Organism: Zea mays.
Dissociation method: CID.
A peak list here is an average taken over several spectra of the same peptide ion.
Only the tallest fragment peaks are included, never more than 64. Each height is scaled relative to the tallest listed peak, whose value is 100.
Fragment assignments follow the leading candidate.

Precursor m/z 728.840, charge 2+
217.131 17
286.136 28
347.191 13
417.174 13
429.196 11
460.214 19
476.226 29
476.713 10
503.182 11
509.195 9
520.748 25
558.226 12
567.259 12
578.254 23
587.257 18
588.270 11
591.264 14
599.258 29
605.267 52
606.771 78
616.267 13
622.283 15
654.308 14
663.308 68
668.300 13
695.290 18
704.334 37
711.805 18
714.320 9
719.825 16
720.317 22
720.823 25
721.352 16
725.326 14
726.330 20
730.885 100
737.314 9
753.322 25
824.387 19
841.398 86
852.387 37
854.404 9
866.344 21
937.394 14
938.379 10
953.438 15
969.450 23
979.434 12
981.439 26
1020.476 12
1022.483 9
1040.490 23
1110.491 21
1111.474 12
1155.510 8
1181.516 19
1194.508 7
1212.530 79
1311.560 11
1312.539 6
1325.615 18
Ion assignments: y3 +AEK (347.191), y4 +E (476.226), y5 +E (605.267), y6 +V (704.334), y7 +H (841.398), y8 +Q (969.450), y9 +A (1040.490), y9^2+ (520.748), y10 +D (1155.510), y10^2+ (578.254), y11 +G (1212.530), y11^2+ (606.771), y12 +L (1325.615), y12^2+ (663.308), b4 (417.174), b6 +AQ (616.267), b7 +H (753.322), b8 +V (852.387), b9 +E (981.439), b10 +E (1110.491), b11 +A (1181.516), b11^2+ (591.264), y5-18 (587.257), y8-17^2+ (476.713), y9-18 (1022.483), y11-18 (1194.508), y12-18^2+ (654.308), a2 (217.131), a6 (588.270), a7 (725.326), a8 (824.387), a9 (953.438), prec-18^2+ (719.825), prec-17^2+ (720.317), internal LGD (286.136), internal VEEA (429.196), prec-17^2+ 13C (720.823)
Candidate: MLGDAQHVEEAEK (firm)
PTMs: none; Theoretical neutral mass: 1455.6664 Da; Bonds covered: 11 of 12